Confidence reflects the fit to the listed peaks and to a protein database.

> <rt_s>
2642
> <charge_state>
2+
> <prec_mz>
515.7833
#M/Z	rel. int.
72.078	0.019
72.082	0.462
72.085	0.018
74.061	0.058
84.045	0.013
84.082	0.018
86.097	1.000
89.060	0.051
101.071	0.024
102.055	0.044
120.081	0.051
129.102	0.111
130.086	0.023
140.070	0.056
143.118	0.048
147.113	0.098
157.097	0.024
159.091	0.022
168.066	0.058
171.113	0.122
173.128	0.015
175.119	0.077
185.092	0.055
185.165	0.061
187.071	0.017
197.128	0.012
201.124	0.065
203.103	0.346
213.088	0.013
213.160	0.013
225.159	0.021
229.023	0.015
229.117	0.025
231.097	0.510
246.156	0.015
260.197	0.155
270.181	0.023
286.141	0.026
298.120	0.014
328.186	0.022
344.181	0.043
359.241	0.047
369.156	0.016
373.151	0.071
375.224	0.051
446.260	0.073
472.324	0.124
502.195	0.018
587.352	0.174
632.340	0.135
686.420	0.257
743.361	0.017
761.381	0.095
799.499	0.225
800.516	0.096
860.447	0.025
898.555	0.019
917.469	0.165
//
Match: LGVEWADIK (99%)
PTMs: none | Elemental formula: C48H75N11O14 | Monoisotopic mass: 1029.5495 Da | Precursor mass error: +2.5 ppm | Explained intensity: 54% | Backbone bonds with an ion: 8 of 8 | Taxon: Caulobacter vibrioides | Measured neutral mass: 1029.552 Da | Stretches of unproven order: none
Assignments: 147.113 = y1 +K | 260.197 = y2 +I | 375.224 = y3 +D | 446.260 = y4 +A | 632.340 = y5 +W | 761.381 = y6 +E | 860.447 = y7 +V | 917.469 = y8 +G | 171.113 = b2 +LG | 270.181 = b3 +V | 129.102 = y1-H2O | 130.086 = y1-NH3 | 143.118 = a2 | 157.097 = int GV | 187.071 = int AD | 201.124 = int VE-CO | 229.117 = int VE | 286.141 = int GVE | 373.151 = int WAD | 502.195 = int EWAD | 72.082 = V immonium | 84.045 = E-H2O immonium | 84.082 = K-NH3 immonium | 86.097 = L/I immonium | 102.055 = E immonium | 159.091 = W immonium
Looks chimeric with: TEIVDIIAR, charge 2, m/z 515.30; its peaks: 175.119 = y1 | 231.097 = b2 | 246.156 = y2 | 344.181 = b3 | 359.241 = y3 | 472.324 = y4 | 587.352 = y5 | 686.420 = y6 | 799.499 = y7

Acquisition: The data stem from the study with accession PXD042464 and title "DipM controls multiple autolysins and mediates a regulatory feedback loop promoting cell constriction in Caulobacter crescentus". organism=Caulobacter vibrioides. The sample: strain: NA1000 derivative; material: cells; extract: anti-FLAG co-immunoprecipitation after formaldehyde crosslinking. For digestion, trypsin was used. Recorded with HCD fragmentation (instrument: Q Exactive Plus).